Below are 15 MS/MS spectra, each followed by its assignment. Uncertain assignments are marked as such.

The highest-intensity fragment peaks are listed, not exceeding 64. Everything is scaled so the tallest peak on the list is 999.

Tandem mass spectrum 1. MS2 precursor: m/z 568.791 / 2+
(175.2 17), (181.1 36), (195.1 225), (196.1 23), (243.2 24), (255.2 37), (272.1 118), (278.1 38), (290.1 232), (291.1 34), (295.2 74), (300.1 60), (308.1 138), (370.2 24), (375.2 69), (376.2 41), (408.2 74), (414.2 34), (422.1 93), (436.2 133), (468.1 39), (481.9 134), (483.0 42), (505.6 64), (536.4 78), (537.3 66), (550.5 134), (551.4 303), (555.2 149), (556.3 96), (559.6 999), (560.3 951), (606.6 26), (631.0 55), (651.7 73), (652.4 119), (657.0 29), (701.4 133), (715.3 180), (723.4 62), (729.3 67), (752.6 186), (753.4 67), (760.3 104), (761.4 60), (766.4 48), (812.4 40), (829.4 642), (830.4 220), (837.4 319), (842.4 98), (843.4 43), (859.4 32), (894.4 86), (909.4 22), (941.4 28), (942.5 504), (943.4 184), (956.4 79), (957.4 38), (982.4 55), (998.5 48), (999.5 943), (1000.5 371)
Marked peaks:
181.1  y1
295.2  y2
408.2  y3
555.2  y4
715.3  y5
829.4  y6
942.5  y7
999.5  y8
195.1  b2
308.1  b3
422.1  b4
729.3  b6
842.4  b7
956.4  b8
812.4  y6-NH3
982.4  y8-NH3
290.1  b3-H2O
559.6  precursor-H2O^2+
830.4  y6 isotope
843.4  b7 isotope
943.4  y7 isotope
957.4  b8 isotope
1000.5  y8 isotope
Best hit: HGINC(+57.02)FINR(+6.02) - 99%

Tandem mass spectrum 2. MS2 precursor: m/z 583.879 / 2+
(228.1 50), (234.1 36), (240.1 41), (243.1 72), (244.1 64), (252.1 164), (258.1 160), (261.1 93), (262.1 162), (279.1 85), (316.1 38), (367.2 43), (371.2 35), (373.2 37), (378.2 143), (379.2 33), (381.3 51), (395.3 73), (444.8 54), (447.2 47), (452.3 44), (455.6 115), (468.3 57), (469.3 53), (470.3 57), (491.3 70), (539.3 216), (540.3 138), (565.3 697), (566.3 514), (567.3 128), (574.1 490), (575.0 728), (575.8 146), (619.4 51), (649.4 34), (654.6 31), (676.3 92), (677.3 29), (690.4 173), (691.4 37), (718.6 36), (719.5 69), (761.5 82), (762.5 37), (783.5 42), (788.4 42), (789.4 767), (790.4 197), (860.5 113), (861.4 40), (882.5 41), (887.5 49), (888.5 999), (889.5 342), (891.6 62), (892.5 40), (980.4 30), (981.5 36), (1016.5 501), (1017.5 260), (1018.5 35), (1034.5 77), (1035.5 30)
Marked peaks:
279.1  y2
378.2  y3
649.4  y6
891.6  y8
619.4  b5
690.4  b6
789.4  b7
888.5  b8
1016.5  b9
261.1  y2-H2O
262.1  y2-NH3
258.1  b2-H2O
761.5  a7
575.0  precursor-H2O^2+
379.2  y3 isotope
691.4  b6 isotope
790.4  b7 isotope
889.5  b8 isotope
892.5  y8 isotope
1017.5  b9 isotope
Best hit: IR(+6.02)ELTAVVQK(+4.03) - 99%

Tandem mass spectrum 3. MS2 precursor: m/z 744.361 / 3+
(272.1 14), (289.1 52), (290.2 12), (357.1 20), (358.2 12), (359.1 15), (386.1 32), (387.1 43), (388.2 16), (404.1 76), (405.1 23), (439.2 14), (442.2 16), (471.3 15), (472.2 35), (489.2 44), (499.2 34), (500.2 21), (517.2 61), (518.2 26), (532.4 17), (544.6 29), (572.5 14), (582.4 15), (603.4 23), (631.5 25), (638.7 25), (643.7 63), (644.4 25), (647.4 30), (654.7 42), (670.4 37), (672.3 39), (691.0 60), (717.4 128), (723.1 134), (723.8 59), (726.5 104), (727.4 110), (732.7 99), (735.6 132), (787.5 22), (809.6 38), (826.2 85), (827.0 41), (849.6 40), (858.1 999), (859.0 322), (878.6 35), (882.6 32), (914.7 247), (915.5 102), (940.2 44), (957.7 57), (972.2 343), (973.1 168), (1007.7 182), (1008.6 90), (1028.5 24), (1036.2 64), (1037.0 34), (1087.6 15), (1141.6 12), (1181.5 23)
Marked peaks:
809.6  y13^2+
858.1  y14^2+
914.7  y15^2+
972.2  y16^2+
1007.7  y17^2+
1036.2  y18^2+
289.1  b3
404.1  b4
517.2  b5
787.5  y6-NH3
386.1  b4-H2O
499.2  b5-H2O
405.1  b4 isotope
518.2  b5 isotope
Best hit: C(+57.02)GADIPSQEADK(+8.01)M(+15.99)FFLIEK(+8.01) - 90%

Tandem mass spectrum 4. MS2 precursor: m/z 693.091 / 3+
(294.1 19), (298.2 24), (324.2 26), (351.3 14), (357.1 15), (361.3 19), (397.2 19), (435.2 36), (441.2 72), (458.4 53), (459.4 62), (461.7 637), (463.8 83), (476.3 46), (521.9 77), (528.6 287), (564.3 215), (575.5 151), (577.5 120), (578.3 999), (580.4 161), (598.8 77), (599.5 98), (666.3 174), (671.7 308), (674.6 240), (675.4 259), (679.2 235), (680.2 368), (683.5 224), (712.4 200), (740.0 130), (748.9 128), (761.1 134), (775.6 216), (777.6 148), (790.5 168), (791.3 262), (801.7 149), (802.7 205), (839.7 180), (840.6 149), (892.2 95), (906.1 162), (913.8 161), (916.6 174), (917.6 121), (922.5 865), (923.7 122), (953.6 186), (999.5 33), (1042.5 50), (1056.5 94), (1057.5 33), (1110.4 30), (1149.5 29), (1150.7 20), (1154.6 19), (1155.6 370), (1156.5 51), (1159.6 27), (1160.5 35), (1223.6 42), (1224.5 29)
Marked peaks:
294.1  y2
441.2  y3
599.5  y5
712.4  y6
922.5  y8
461.7  y8^2+
999.5  b9
1056.5  b10
1155.6  b11
578.3  b11^2+
683.5  b13^2+
740.0  b14^2+
775.6  b15^2+
324.2  b3-H2O
674.6  b13-H2O^2+
476.3  a4
923.7  y8 isotope
1057.5  b10 isotope
1156.5  b11 isotope
Best hit: IDLR(+6.02)PVLGEGVPILASFLR(+6.02) - 90%

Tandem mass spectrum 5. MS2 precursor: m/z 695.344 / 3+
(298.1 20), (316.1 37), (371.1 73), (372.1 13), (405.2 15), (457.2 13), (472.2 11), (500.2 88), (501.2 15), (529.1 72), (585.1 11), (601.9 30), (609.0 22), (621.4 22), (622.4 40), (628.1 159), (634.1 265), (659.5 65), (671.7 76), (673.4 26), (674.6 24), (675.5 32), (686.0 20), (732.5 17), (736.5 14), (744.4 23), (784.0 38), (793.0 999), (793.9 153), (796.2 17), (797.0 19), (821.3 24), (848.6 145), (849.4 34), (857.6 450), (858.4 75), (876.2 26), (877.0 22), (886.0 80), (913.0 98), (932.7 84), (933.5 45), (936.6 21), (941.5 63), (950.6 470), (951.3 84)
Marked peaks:
621.4  y5
821.3  y7
601.9  y10^2+
659.5  y11^2+
744.4  y13^2+
793.0  y14^2+
857.6  y15^2+
950.6  y16^2+
634.1  y16^3+
371.1  b3
500.2  b4
848.6  y15-H2O^2+
628.1  y16-H2O^3+
372.1  b3 isotope
501.2  b4 isotope
Best hit: ALE(+57.02)EPAVDMLHTVTDMVR - 55%; or (+57.02)-ALEEPAVDMLHTVTDMVR - 10%; or ALEE(+57.02)PAVDMLHTVTDMVR - 5%; or something unlisted - 30%

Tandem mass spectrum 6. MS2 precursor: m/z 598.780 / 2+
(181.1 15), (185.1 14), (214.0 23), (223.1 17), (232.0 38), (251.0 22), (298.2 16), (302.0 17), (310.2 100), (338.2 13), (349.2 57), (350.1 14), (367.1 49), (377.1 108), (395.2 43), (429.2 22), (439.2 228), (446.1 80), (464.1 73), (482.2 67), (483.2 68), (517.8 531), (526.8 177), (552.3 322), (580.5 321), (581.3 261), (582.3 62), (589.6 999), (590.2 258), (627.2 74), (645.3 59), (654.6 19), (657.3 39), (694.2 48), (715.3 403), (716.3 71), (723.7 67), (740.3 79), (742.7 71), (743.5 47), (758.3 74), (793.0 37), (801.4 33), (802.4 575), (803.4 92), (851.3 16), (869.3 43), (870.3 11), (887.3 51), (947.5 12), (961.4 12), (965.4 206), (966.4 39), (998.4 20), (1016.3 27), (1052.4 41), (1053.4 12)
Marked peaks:
310.2  y2
439.2  y3
552.3  y4
715.3  y5
802.4  y6
965.4  y7
483.2  y7^2+
1052.4  y8
526.8  y8^2+
232.0  b3
395.2  b4
482.2  b5
645.3  b6
758.3  b7
887.3  b8
1016.3  b9
517.8  y8-H2O^2+
214.0  b3-H2O
377.1  b4-H2O
464.1  b5-H2O
627.2  b6-H2O
740.3  b7-H2O
869.3  b8-H2O
998.4  b9-H2O
367.1  a4
589.6  precursor-H2O^2+
716.3  y5 isotope
803.4  y6 isotope
966.4  y7 isotope
1053.4  y8 isotope
Best hit: SGSYSYLEER(+6.02) - 99%

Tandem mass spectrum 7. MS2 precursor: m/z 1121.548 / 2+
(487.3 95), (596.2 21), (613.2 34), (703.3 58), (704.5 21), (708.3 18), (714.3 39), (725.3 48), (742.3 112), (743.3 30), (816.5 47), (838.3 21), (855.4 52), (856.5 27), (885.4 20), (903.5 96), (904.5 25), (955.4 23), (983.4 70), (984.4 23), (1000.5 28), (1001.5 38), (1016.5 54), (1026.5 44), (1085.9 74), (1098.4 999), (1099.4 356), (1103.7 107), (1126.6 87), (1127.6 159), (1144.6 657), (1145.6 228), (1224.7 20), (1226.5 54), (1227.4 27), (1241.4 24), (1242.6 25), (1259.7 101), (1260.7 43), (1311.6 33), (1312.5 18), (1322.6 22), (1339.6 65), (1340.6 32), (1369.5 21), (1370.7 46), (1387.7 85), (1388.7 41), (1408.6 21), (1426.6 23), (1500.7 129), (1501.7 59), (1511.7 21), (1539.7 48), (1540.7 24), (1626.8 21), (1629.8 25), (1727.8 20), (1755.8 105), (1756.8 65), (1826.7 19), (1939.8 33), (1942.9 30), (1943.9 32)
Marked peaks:
487.3  y4
703.3  y6
816.5  y7
903.5  y8
1016.5  y9
1144.6  y10
1259.7  y11
1387.7  y12
1500.7  y13
1629.8  y14
613.2  b5
742.3  b6
855.4  b7
983.4  b8
1098.4  b9
1226.5  b10
1339.6  b11
1426.6  b12
1539.7  b13
1626.8  b14
1755.8  b15
1826.7  b16
1939.8  b17
885.4  y8-H2O
1126.6  y10-H2O
1127.6  y10-NH3
1242.6  y11-NH3
1370.7  y12-NH3
596.2  b5-NH3
725.3  b6-NH3
838.3  b7-NH3
1322.6  b11-NH3
1408.6  b12-H2O
714.3  a6
955.4  a8
1311.6  a11
1511.7  a13
1727.8  a15
704.5  y6 isotope
743.3  b6 isotope
856.5  b7 isotope
904.5  y8 isotope
984.4  b8 isotope
1099.4  b9 isotope
1145.6  y10 isotope
1227.4  b10 isotope
1260.7  y11 isotope
1340.6  b11 isotope
1388.7  y12 isotope
1501.7  y13 isotope
1540.7  b13 isotope
1756.8  b15 isotope
Best hit: C(+57.02)RGQQ(-17.03)EIQDQLSLSEALQR - 35%; or C(+57.02)RGQ(-17.03)QEIQDQLSLSEALQR - 35%; or something unlisted - 30%

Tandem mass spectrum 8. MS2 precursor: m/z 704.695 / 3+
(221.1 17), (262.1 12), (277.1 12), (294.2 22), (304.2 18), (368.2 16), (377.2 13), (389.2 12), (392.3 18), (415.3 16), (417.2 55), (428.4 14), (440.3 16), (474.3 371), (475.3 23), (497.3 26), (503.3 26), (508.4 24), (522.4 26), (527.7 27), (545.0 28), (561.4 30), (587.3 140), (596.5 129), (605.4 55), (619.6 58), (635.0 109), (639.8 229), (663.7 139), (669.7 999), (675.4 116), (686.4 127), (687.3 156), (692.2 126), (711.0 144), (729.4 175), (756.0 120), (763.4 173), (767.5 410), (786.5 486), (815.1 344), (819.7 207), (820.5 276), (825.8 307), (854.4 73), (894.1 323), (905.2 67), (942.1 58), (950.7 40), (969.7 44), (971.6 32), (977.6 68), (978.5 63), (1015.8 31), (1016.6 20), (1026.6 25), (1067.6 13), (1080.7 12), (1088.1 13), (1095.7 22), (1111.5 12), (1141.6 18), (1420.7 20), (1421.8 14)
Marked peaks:
417.2  y3
474.3  y4
587.3  y5
294.2  y5^2+
729.4  y7
971.6  y9
687.3  y12^2+
368.2  b3
497.3  b4
692.2  b11^2+
763.4  b13^2+
819.7  b14^2+
905.2  b16^2+
969.7  b17^2+
475.3  y4 isotope
Best hit: GYFEELITM(+57.02)LEAALGLER - 35%; or something unlisted - 65%

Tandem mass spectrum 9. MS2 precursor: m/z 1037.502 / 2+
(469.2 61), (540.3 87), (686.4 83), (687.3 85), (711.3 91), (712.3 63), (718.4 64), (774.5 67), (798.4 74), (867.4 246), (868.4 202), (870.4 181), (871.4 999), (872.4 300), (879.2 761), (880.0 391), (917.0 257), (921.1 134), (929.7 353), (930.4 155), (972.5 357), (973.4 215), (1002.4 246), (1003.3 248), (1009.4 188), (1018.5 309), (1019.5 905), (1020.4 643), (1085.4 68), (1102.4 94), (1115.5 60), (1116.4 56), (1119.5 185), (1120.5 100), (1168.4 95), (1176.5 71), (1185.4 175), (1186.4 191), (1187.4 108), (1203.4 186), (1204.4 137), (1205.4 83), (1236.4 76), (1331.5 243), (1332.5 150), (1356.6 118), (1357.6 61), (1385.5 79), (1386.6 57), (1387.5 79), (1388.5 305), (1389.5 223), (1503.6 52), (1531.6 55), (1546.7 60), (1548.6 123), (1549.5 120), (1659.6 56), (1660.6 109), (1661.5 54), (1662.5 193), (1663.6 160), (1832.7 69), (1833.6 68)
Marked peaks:
469.2  y4
540.3  y5
687.3  y6
871.4  y8
972.5  y9
1119.5  y10
1331.5  y12
1388.5  y13
1548.6  y14
1662.5  y15
917.0  y17^2+
686.4  b6
1102.4  b10
1203.4  b11
1387.5  b13
1531.6  y14-NH3
1085.4  b10-NH3
1185.4  b11-H2O
1186.4  b11-NH3
872.4  y8 isotope
973.4  y9 isotope
1120.5  y10 isotope
1187.4  b11-NH3 isotope
1204.4  b11 isotope
1332.5  y12 isotope
1389.5  y13 isotope
1549.5  y14 isotope
1663.6  y15 isotope
Best hit: LQGINC(+57.02)GPDFTPSFANLGR(+10.01) - 99%

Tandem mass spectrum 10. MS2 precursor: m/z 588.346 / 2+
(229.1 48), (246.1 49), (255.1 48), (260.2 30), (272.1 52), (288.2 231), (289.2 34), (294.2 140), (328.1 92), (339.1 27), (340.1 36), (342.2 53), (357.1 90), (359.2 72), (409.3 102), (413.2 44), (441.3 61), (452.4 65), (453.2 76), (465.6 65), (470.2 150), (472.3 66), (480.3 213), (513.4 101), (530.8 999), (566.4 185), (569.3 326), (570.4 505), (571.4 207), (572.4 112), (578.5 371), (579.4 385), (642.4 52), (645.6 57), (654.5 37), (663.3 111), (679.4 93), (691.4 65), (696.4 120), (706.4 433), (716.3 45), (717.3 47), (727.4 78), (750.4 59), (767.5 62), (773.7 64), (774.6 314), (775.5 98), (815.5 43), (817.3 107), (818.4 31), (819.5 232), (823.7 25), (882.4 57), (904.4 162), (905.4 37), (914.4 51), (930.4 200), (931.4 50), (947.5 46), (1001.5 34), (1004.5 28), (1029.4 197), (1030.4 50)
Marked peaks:
294.2  y2
409.3  y3
480.3  y4
706.4  y6
819.5  y7
947.5  y8
1004.5  y9
229.1  b3
357.1  b4
470.2  b5
696.4  b7
767.5  b8
882.4  b9
288.2  y5-H2O^2+
339.1  b4-H2O
340.1  b4-NH3
453.2  b5-NH3
566.4  b6-NH3
679.4  b7-NH3
750.4  b8-NH3
579.4  precursor-H2O^2+
Best hit: NGGQILIADLR(+6.02) - 99%

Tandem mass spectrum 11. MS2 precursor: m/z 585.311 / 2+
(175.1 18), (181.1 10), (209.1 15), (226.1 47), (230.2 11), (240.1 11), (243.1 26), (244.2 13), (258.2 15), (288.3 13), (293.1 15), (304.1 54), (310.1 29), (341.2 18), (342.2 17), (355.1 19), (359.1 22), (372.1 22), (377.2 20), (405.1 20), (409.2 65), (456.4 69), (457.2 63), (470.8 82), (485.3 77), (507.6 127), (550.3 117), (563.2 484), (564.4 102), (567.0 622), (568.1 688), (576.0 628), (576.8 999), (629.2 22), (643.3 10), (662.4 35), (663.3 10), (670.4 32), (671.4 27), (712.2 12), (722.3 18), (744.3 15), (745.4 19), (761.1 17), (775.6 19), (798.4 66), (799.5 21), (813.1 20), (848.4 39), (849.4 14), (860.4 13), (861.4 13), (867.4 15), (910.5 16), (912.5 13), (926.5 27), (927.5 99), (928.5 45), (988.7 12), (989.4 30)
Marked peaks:
310.1  y2
409.2  y3
670.4  y5
798.4  y6
927.5  y7
243.1  b2
372.1  b3
629.2  b5
989.4  b8
226.1  b2-NH3
576.0  precursor-H2O^2+
799.5  y6 isotope
928.5  y7 isotope
Best hit: NQEQEK(+4.03)VER(+6.02) - 90%

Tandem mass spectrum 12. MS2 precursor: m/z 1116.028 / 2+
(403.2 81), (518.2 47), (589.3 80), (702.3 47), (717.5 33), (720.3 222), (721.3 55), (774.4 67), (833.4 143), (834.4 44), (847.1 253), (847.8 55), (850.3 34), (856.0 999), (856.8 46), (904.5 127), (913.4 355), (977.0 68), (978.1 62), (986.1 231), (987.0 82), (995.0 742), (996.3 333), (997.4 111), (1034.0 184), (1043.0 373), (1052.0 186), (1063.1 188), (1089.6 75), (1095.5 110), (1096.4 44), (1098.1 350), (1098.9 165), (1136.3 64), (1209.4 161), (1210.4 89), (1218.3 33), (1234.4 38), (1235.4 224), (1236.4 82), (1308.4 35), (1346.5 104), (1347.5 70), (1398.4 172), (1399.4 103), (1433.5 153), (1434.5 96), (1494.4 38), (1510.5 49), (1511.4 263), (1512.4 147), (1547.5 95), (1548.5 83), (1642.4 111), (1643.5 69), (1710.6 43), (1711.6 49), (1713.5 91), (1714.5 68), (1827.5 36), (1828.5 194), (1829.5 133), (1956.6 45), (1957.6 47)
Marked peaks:
403.2  y3
518.2  y4
589.3  y5
720.3  y6
833.4  y7
996.3  y8
1095.5  y9
1209.4  y10
1346.5  y11
1433.5  y12
717.5  y12^2+
1547.5  y13
774.4  y13^2+
1710.6  y14
856.0  y14^2+
913.4  y15^2+
995.0  y16^2+
1136.3  b9
1235.4  b10
1398.4  b11
1511.4  b12
1642.4  b13
1713.5  b14
1828.5  b15
1956.6  b16
1043.0  b17^2+
702.3  y6-H2O
904.5  y15-H2O^2+
1218.3  b10-NH3
1494.4  b12-NH3
721.3  y6 isotope
834.4  y7 isotope
997.4  y8 isotope
1096.4  y9 isotope
1210.4  y10 isotope
1236.4  b10 isotope
1347.5  y11 isotope
1399.4  b11 isotope
1434.5  y12 isotope
1512.4  b12 isotope
1548.5  y13 isotope
1643.5  b13 isotope
1711.6  y14 isotope
1714.5  b14 isotope
1829.5  b15 isotope
1957.6  b16 isotope
Best hit: LEYN(+0.98)YNSHNVYIMADKQK - 90%; or LEYNYN(+0.98)SHNVYIMADKQK - 5%

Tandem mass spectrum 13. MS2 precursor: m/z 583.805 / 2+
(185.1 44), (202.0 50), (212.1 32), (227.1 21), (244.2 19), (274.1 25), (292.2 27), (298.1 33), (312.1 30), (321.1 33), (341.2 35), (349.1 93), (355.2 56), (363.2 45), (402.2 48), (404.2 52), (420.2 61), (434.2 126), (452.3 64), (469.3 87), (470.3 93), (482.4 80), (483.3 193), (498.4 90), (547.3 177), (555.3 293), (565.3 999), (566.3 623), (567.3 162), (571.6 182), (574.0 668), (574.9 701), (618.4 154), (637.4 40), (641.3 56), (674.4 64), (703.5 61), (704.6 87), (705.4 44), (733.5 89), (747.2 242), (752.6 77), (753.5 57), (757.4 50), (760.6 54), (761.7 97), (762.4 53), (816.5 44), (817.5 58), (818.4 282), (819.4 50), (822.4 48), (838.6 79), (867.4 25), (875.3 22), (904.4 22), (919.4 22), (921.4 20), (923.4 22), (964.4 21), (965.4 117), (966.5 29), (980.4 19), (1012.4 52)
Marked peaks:
292.2  y2
363.2  y3
434.2  y4
547.3  y5
618.4  y6
818.4  y8
965.4  y9
483.3  y9^2+
202.0  b2
349.1  b3
420.2  b4
875.3  b9
1012.4  b10
185.1  b2-NH3
402.2  b4-H2O
321.1  a3
574.9  precursor-H2O^2+
819.4  y8 isotope
966.5  y9 isotope
Best hit: SNFAEALAAHK(+8.01) - 99%

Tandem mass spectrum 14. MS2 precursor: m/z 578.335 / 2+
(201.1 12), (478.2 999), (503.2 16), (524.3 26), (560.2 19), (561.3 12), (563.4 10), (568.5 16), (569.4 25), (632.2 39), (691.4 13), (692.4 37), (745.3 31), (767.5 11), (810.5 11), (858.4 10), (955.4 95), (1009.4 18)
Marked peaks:
503.2  y4
632.2  y5
745.3  y6
955.4  y8
478.2  y8^2+
524.3  b5
569.4  precursor-H2O^2+
Best hit: SLPLLENQ(+0.98)IK - 60%; or SLPLLEN(+0.98)QIK - 35%

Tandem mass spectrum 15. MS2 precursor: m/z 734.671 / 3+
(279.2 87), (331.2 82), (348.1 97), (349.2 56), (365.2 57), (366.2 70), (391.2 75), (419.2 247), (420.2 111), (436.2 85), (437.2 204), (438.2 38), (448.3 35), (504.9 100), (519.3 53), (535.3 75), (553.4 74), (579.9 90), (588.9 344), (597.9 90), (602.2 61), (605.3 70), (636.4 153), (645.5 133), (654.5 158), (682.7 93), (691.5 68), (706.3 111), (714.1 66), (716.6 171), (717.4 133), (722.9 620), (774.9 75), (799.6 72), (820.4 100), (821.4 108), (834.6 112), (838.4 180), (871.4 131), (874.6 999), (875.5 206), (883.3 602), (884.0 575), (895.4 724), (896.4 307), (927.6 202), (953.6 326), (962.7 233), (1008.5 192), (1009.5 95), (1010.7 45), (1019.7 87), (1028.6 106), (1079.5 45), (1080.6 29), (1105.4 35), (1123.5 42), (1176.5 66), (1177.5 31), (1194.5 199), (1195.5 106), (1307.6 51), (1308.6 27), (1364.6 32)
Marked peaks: none made
Best hit: unassigned

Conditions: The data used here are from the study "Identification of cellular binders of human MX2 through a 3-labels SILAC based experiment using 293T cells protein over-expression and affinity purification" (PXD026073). The sample was prepared from Homo sapiens. Proteins were cut into peptides with trypsin. Mass spectrometer used: LTQ Orbitrap Velos. Fragment tolerance: 0.5 m/z.